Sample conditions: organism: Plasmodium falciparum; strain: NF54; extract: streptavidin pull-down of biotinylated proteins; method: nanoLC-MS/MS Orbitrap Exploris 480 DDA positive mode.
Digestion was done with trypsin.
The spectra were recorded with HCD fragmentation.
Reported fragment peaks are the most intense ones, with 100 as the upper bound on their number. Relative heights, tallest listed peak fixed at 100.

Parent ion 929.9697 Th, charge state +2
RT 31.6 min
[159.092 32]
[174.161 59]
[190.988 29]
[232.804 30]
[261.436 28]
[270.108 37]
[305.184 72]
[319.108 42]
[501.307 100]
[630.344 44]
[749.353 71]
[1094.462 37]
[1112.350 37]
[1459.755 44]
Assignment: EASITEEVEQIEPVTGK [60%]
Ion assignments: 501.31 -> y5, 305.18 -> y3, 630.34 -> y6, 270.11 -> b3-H2O